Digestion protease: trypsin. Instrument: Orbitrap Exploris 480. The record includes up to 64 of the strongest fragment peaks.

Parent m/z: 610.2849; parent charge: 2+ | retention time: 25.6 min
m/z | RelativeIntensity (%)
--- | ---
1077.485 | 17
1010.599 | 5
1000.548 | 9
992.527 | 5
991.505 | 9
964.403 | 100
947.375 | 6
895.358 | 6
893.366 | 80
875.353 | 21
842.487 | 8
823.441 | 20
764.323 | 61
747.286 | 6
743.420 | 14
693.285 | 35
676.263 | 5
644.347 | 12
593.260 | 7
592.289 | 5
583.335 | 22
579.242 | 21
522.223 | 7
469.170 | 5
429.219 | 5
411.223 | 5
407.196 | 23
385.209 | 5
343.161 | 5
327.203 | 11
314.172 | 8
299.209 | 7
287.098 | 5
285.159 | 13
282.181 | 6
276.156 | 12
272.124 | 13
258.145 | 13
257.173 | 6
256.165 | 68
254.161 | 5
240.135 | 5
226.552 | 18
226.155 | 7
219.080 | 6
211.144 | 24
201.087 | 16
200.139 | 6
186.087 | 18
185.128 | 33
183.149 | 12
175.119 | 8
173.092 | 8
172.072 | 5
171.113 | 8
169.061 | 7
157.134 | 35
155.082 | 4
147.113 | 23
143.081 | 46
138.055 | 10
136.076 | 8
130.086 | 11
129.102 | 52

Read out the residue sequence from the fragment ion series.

At charge 2+, a precursor m/z of 610.2849 gives a neutral mass of 1218.555 Da.

Stepping through the y ions from the C-terminus, beginning from water plus a proton (19.018):
y1 147.113: +128.095 = K
y2 276.156: +129.043 = E
y3 407.196: +131.040 = M
y4 522.223: +115.027 = D
y5 579.242: +57.019 = G
y6 693.285: +114.043 = N
y7 764.323: +71.038 = A
y8 893.366: +129.043 = E
y9 964.403: +71.037 = A
y10 1077.485: +113.082 = L/I
Beyond the last y ion, up to the whole peptide (MH+): 142.08 = a gap consistent with A + A

b ions in order from the N-terminus, measured from a proton (1.007):
b2 143.081: +142.074 = a gap consistent with A + A
b3 256.165: +113.084 = L/I
b4 327.203: +71.038 = A

Sequence with mass gaps: {142.074}LAEANGDMEK. Any L could be I.

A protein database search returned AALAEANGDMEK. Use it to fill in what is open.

AA weighs 142.074, for the gap of 142.074.
Whole peptide: calculated 1218.555 Da, measured 1218.555.

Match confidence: 99%
Labelled peaks: y1-H2O at 129.102, y1-NH3 at 130.086, b2 at 143.081, y1 at 147.113, int AL-CO at 157.134, int NG at 172.072, int AE-CO at 173.092, int AL at 185.128, int AN at 186.087, int AE at 201.087, b3 at 256.165, y2-H2O at 258.145, int AEA at 272.124, y2 at 276.156, int NGD at 287.098, a4 at 299.209, int LAE at 314.172, b4 at 327.203, int ALAE at 385.209, y3 at 407.196, y4 at 522.223, y5 at 579.242, y6-NH3 at 676.263, y6 at 693.285, y7 at 764.323, y8-H2O at 875.353, y8 at 893.366, y9-NH3 at 947.375, y9 at 964.403, y10 at 1077.485